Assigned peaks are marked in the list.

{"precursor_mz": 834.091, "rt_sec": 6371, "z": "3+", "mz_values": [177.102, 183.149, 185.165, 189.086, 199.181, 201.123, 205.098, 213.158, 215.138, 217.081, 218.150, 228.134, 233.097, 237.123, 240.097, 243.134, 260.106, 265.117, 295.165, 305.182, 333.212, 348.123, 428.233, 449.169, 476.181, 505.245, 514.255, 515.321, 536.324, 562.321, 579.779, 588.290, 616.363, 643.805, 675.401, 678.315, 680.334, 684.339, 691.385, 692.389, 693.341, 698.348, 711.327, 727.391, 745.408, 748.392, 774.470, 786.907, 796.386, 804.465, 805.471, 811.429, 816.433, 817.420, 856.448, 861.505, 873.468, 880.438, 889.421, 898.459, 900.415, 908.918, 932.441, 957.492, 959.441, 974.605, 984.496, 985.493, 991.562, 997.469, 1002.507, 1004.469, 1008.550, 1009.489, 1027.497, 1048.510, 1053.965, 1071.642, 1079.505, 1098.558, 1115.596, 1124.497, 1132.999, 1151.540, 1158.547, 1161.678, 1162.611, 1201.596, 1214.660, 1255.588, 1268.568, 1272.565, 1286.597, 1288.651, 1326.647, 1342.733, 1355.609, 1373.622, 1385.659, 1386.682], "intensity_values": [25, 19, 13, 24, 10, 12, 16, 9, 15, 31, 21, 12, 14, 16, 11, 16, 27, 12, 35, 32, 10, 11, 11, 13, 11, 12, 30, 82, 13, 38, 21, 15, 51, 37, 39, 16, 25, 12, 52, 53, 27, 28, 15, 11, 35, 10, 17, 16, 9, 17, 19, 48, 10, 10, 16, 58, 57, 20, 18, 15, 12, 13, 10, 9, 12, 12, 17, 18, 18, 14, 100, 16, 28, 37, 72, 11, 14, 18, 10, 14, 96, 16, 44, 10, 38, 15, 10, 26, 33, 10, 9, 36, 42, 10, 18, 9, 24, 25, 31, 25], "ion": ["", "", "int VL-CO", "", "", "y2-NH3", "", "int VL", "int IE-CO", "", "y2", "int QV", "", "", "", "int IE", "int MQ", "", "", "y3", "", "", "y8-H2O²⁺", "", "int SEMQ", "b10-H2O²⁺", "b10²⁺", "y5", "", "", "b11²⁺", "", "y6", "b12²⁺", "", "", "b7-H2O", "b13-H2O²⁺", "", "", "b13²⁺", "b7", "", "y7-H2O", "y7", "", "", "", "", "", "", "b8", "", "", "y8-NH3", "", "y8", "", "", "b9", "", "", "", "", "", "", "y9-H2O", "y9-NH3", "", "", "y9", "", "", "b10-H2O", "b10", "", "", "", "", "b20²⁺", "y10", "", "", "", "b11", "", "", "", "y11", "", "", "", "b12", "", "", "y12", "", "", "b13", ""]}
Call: SSISHSVLSEMQVIEQETPLSAK
Assignment confidence: very strong, 99%
Modified residues: none
Calculated monoisotopic mass: 2499.2527 Da
Matched intensity: 51%
Backbone bonds with an ion: 14 of 22
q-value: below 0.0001
Protein match: ADP-ribosylation factor GTPase-activating protein 2 (Arfgap2, A0A8C2QFT1)
Residues: 327-349
Residues whose order the peaks leave open: S1-V7, P19-L20, A22-K23
Looks chimeric with: SEMTPEELQKREEEEFNTGPLSVLTQSVK/4 at m/z 834.66, with b2 at 217.081 | y3 at 333.212 | b3 at 348.123 | b4 at 449.169 | y5 at 562.321 | y6 at 675.401 | y7 at 774.470 | y8 at 861.505 | y10 at 1071.642

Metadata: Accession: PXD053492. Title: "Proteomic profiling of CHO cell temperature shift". The biological material was derived from Cricetulus griseus. Recorded for this sample: strain: CHO-K1 (monoclonal antibody producing); material: cells; medium: SFM-II; treatment: 37 °C (no shift). The proteins were cleaved with trypsin. How were the spectra acquired? On Orbitrap Eclipse, using HCD.